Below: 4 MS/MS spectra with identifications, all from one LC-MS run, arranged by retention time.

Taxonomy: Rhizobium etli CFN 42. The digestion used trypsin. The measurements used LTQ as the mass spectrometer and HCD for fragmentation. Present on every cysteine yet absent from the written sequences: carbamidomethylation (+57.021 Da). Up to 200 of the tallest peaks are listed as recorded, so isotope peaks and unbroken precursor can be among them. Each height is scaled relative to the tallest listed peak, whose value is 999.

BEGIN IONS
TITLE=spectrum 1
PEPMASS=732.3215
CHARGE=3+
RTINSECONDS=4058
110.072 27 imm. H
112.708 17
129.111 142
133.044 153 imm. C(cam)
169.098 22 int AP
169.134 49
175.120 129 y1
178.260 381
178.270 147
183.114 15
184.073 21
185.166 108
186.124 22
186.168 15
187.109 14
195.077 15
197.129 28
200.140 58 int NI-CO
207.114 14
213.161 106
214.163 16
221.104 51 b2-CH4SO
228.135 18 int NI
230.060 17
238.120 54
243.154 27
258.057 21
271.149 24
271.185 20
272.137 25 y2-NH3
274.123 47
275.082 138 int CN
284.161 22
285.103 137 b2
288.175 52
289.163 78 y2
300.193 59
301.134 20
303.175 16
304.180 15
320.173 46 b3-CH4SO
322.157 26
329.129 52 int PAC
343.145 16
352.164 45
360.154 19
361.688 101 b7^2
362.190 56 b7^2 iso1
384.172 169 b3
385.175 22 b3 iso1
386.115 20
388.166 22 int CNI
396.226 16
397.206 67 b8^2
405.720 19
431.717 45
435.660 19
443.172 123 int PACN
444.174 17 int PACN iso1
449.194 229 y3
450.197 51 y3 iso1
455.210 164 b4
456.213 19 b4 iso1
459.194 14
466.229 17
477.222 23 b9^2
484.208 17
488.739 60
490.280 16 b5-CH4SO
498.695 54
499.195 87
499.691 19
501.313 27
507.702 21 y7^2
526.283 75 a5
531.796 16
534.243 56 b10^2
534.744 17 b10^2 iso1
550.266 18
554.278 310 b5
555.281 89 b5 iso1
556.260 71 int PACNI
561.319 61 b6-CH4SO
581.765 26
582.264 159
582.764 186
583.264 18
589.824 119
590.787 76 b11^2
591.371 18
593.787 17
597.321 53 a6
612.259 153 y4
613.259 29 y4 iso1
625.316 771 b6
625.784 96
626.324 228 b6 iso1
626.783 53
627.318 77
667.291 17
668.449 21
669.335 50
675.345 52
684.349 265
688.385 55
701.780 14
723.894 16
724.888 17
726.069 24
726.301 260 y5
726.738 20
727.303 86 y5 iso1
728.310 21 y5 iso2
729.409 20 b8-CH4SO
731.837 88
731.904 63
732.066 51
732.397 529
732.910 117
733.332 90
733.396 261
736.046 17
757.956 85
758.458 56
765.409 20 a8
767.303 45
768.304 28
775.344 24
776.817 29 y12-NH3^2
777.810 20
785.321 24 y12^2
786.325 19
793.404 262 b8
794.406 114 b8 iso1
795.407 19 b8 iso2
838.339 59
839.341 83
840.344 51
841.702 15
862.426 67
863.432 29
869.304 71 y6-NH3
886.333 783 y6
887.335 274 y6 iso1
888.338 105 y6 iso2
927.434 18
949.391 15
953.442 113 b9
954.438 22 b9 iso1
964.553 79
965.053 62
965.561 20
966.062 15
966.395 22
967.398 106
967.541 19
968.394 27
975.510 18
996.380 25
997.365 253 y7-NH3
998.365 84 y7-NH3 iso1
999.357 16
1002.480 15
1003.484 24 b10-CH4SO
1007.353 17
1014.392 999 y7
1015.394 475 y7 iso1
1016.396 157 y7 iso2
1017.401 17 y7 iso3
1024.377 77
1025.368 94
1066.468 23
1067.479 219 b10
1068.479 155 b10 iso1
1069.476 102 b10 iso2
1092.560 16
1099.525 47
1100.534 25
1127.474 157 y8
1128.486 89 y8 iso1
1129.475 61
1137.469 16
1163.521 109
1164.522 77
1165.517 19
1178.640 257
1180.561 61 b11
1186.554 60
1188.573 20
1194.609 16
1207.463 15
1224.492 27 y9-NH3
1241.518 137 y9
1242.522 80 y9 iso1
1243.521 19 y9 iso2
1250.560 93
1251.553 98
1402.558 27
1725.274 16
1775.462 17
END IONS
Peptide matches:
1. M(+15.99)HVAVAPACNIQCNYCNR at M+1 [99%]

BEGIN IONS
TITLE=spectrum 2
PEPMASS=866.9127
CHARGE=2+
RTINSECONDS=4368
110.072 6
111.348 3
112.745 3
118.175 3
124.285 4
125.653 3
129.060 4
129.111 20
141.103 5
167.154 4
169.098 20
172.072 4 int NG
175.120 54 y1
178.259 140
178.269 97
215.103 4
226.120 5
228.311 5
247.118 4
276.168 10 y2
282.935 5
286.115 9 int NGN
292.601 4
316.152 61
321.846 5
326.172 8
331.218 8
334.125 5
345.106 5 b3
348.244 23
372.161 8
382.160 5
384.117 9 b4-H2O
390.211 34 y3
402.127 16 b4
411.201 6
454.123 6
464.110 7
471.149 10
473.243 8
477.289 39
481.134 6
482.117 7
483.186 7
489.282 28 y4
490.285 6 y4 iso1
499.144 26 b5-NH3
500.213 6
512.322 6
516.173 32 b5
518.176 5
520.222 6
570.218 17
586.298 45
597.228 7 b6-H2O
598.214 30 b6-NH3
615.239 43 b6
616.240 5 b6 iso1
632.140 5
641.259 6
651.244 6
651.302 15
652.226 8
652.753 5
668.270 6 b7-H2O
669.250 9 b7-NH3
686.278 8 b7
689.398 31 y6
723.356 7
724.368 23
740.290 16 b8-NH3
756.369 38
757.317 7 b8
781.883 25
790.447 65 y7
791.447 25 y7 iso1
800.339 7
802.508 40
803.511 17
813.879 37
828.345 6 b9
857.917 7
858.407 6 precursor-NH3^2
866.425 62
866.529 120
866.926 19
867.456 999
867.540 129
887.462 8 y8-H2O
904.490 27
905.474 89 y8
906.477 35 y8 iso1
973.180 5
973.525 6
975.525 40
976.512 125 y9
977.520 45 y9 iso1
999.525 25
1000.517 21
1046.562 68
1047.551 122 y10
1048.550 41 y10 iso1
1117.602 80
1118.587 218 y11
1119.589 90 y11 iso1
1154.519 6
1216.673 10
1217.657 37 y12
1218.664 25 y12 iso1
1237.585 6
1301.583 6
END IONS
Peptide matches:
1. DDNGNVAAAN(+0.98)TTVVNTR [99%]

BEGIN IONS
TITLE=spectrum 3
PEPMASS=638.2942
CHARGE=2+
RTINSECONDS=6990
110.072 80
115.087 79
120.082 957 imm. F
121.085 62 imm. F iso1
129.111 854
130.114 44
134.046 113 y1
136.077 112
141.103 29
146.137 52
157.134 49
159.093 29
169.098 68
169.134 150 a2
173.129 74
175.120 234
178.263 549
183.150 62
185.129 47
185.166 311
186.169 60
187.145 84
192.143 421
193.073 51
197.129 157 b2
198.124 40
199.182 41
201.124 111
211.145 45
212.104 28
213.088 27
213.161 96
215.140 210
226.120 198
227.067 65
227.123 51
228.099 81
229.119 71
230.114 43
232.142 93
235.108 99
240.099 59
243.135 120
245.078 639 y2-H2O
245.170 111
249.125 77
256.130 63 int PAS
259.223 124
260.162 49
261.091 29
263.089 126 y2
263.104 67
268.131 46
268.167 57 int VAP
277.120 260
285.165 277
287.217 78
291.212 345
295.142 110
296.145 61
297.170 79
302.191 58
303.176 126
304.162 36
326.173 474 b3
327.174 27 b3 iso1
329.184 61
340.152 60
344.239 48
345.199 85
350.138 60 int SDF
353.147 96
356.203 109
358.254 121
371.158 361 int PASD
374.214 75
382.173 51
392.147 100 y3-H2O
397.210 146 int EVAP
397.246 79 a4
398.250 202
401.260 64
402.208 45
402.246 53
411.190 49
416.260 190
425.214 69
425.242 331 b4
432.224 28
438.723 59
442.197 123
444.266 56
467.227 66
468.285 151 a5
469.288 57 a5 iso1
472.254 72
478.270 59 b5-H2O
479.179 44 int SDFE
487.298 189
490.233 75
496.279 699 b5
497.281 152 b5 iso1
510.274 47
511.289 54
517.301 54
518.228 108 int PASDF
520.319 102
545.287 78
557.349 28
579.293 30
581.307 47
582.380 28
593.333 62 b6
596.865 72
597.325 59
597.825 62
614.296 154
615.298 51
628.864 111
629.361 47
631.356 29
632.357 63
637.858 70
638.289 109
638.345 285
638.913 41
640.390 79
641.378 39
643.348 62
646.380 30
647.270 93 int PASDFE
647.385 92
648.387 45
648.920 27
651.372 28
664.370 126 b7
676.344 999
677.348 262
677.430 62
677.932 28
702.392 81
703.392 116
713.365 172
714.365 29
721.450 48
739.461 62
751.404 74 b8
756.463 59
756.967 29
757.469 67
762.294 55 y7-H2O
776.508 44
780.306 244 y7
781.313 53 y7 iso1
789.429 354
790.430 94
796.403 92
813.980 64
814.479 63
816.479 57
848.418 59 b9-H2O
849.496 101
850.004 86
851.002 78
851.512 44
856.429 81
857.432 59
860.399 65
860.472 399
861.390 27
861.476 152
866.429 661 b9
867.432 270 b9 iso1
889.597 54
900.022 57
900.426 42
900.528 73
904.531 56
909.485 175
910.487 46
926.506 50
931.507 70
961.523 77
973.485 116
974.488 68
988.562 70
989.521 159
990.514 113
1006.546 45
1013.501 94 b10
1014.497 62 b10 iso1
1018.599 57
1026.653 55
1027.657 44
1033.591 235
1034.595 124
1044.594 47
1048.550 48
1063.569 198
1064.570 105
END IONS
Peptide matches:
1. PVEVAPASDFED [99%]

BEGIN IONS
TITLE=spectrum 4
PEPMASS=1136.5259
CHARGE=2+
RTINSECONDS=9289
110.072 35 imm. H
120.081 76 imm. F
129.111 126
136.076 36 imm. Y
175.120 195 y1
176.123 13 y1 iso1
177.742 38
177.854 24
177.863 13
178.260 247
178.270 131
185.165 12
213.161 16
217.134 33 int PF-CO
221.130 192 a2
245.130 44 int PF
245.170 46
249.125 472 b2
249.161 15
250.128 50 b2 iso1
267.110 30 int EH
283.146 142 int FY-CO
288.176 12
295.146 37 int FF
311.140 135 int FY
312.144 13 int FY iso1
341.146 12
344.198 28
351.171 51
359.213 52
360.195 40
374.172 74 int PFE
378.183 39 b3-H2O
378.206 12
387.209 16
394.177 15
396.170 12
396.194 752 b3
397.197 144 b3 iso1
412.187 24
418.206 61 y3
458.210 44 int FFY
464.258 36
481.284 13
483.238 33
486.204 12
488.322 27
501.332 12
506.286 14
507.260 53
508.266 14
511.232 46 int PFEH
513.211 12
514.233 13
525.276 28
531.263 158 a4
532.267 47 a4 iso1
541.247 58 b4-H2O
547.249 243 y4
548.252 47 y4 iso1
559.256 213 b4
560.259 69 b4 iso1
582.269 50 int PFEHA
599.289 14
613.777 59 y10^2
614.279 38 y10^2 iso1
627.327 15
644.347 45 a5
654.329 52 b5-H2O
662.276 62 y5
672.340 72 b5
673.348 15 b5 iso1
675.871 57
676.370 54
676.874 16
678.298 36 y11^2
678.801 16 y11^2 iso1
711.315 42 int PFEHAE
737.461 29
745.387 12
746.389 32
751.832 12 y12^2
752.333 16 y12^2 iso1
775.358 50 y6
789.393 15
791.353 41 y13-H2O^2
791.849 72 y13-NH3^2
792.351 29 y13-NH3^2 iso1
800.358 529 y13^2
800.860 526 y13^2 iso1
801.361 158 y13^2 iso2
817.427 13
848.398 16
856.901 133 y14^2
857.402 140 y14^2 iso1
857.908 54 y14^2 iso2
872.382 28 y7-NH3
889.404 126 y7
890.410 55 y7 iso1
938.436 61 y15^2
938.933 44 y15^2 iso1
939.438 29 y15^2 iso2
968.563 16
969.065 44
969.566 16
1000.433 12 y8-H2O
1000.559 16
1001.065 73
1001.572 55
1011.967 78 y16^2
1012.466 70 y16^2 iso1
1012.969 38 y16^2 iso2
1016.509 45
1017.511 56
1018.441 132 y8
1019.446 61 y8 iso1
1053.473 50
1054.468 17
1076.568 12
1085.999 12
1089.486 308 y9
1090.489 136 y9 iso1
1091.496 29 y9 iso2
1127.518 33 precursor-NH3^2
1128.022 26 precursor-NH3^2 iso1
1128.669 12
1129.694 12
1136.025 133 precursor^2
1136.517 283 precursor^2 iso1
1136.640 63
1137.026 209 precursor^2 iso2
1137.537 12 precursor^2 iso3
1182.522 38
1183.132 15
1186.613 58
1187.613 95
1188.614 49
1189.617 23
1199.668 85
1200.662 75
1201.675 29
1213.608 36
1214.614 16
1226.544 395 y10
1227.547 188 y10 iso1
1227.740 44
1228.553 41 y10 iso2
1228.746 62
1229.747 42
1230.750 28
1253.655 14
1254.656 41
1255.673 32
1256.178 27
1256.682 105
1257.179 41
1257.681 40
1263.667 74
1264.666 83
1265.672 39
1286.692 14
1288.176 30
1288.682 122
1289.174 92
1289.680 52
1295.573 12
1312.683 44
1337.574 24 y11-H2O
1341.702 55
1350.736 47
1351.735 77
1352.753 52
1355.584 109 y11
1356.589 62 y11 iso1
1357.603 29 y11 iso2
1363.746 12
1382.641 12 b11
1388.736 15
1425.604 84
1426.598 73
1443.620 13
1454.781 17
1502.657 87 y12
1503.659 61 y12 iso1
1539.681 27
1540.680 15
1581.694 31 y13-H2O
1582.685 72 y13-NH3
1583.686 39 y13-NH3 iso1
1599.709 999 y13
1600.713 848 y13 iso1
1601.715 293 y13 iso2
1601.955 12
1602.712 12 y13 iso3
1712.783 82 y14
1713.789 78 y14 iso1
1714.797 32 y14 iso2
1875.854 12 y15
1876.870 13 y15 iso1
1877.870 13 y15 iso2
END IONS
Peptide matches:
1. TFFYLPFEHAENLDEQDR at M+1 [99%]